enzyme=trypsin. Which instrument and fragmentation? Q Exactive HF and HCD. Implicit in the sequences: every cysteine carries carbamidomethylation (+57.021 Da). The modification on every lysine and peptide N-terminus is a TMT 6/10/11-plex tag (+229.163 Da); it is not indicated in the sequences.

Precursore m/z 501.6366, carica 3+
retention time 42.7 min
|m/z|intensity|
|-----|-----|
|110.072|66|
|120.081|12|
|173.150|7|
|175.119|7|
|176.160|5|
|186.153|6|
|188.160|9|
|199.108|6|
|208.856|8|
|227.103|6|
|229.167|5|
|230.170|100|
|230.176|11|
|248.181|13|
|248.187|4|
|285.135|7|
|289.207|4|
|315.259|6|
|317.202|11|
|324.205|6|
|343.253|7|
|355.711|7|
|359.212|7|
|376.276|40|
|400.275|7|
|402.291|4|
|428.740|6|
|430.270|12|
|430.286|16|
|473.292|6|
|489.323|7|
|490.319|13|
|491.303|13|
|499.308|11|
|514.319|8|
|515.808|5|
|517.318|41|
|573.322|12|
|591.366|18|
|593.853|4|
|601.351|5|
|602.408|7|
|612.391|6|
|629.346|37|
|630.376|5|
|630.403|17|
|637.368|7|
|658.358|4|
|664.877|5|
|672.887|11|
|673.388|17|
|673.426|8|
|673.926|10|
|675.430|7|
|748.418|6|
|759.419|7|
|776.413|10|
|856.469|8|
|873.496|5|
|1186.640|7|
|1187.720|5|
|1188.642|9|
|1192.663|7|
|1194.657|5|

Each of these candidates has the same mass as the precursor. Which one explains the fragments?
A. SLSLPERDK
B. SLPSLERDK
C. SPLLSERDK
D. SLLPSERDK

A = SLSLPERDK.

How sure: near certain
Peaks accounted for:
230.170,intact tag
289.207,a1
317.202,b1
324.205,y3²⁺
376.276,y1
402.291,a2
428.740,y5-NH3²⁺
430.286,b2
473.292,y2-H2O
489.323,a3
491.303,y2
499.308,b3-H2O
517.318,b3
593.853,y8²⁺
602.408,a4
612.391,b4-H2O
630.376,y3-NH3
630.403,b4
759.419,y4-NH3
856.469,y5-NH3
873.496,y5